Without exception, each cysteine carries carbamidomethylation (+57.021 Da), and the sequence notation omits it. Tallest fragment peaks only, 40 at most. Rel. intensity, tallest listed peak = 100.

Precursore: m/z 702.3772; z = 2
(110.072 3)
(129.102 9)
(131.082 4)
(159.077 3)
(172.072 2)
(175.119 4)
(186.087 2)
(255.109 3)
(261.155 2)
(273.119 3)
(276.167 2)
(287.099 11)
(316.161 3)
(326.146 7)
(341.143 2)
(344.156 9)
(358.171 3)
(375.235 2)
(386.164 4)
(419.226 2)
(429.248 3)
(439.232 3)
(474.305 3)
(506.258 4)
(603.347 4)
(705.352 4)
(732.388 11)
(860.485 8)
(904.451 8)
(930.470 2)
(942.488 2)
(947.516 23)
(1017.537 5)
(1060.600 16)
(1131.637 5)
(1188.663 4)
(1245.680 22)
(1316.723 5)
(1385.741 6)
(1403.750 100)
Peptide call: SAGGALSKEEVVTR
Match confidence: 99%
PTMs: none; Elemental formula: C58H102N18O22; Calculated mass: 1402.7416 Da; Mass error: -1.3 ppm; Explained intensity: 79%; Cleavages seen: 13 of 13; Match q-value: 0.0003; Observed mass: 1402.740 Da; Order not fixed by the main ion series: none
Peak annotations:
p 1403.750
y8 947.516
y12 1245.680
y9 1060.600
y6 732.388
b5 344.156
y7 860.485
b5-H2O 326.146
y10 1131.637
y13 1316.723
y11 1188.663
y5 603.347
y1 175.119
b11-H2O 2+ 506.258
a2 131.082
b4 273.119
b2 159.077
y4 474.305
b6-H2O 439.232
a5 316.161
b4-H2O 255.109
y3 375.235
y2 276.167
int(AGG) 186.087

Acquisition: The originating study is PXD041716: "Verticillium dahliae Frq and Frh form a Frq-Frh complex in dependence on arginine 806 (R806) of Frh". Source species: Verticillium dahliae JR2. Sample details: strain: JR2; material: mycelium; medium: simulated xylem medium; time: 2 days; extract: GFP pull-down eluate. The digest was prepared with trypsin. The mass spectrometer was Q Exactive HF. Where isotope peaks gave a fragment's charge, it was converted to its singly charged m/z.